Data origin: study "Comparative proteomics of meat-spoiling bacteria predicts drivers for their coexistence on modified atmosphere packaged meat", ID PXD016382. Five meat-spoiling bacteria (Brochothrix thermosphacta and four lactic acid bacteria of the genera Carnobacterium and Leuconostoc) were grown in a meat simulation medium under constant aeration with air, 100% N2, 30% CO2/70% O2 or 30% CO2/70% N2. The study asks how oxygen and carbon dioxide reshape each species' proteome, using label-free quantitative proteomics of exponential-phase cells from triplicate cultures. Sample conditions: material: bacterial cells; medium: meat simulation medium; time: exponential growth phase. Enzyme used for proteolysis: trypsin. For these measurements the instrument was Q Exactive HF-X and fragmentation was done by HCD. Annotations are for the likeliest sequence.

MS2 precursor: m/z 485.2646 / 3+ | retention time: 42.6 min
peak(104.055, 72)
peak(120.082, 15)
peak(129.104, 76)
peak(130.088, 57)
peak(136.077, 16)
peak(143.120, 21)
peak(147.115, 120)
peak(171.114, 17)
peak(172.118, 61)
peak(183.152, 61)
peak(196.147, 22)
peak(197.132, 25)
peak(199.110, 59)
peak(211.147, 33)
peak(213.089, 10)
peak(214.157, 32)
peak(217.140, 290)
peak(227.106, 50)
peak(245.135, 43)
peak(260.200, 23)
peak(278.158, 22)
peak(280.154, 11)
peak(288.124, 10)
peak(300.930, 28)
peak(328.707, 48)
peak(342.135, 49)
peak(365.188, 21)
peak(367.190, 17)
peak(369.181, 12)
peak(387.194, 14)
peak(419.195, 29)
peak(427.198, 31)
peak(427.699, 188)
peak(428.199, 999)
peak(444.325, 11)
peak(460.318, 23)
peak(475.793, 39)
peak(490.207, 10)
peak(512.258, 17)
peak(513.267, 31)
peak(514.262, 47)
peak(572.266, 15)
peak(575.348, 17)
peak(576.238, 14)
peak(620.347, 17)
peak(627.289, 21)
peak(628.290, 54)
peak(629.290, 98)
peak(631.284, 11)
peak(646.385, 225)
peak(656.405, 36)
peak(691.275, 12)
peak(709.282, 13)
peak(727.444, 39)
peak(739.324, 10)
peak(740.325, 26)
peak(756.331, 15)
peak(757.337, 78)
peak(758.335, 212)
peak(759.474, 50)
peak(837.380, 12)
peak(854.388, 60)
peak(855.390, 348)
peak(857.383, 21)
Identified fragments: 572.266: y4; 171.114: b2 +VA; 143.120: a2; 104.055: imm. M
Peptide candidates:
1. VALSVANQVMHER: toss-up
Precursor neutral mass: 1452.772 Da